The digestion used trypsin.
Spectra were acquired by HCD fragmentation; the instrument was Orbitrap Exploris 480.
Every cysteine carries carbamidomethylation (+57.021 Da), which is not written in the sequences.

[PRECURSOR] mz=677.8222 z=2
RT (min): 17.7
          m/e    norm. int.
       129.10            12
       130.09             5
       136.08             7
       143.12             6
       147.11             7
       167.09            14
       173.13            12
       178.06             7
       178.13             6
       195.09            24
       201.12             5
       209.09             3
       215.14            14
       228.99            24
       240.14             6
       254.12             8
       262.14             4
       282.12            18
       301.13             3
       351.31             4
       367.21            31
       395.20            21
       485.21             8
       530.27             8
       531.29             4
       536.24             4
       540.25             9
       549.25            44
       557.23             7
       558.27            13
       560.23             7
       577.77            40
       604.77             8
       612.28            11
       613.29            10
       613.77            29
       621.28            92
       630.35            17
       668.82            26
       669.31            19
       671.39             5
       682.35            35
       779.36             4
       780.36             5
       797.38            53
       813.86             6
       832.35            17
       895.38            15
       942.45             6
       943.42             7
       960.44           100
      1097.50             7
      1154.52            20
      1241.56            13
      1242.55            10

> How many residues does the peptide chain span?
11 residues.

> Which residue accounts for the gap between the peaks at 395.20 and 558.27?
The two peaks differ by 163.07; this matches tyrosine (Y), residue mass 163.06.

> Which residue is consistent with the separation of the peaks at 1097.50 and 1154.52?
The residue matching the gap of 57.02 is glycine (G), residue mass 57.02.

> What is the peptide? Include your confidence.
ISGHYDTYRDK
Reliability: very high, 99%
Competing matches: -

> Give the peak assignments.
147.11 -> y1 | 262.14 -> y2 | 682.35 -> y5 | 797.38 -> y6 | 960.44 -> y7 | 1097.50 -> y8 | 549.25 -> y8(2+) | 1154.52 -> y9 | 577.77 -> y9(2+) | 1241.56 -> y10 | 621.28 -> y10(2+) | 201.12 -> b2 | 395.20 -> b4 | 558.27 -> b5 | 604.77 -> b10(2+) | 129.10 -> y1-H2O | 130.09 -> y1-NH3 | 612.28 -> y10-H2O(2+) | 240.14 -> b3-H2O | 173.13 -> a2 | 367.21 -> a4 | 530.27 -> a5 | 668.82 -> parent-H2O(2+) | 669.31 -> parent-NH3(2+) | 167.09 -> internal GH-CO | 195.09 -> internal GH | 282.12 -> internal SGH | 301.13 -> internal HY | 136.08 -> imm Y

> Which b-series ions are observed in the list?
b2, b4, b5 and b10.